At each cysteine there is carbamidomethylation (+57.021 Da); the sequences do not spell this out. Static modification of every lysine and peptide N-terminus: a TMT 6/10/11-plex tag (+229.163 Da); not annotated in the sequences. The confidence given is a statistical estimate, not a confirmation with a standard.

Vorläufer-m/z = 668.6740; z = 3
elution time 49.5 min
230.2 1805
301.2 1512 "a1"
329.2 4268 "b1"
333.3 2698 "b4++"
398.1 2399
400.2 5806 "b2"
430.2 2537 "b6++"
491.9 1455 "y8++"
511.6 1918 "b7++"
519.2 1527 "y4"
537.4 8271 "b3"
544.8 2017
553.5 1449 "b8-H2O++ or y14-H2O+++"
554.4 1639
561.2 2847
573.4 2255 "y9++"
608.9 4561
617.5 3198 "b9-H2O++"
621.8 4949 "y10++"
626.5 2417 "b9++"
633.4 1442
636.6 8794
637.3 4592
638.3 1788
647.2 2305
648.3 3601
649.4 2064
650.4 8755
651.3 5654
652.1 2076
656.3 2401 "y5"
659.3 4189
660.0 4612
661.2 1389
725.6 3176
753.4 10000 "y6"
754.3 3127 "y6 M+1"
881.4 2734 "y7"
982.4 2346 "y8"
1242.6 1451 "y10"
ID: VAHQPPYTQPHCSPR
Probability: 99%
PTMs: only the fixed ones
Molecular formula: C85[13C]4H135N26[15N]O24S
Precursor error: +0.2 ppm
Bond coverage: 11 of 14
Species: Homo sapiens
Measured neutral mass: 2003.000 Da
Order not fixed by the main ion series: C12-R15

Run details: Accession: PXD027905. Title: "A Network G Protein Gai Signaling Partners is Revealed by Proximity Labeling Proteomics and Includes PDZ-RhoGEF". Species: Homo sapiens. Protease for the digest: trypsin. Fragmentation: CID; instrument: Orbitrap Fusion. Fragment m/z values are accurate only to about 0.5.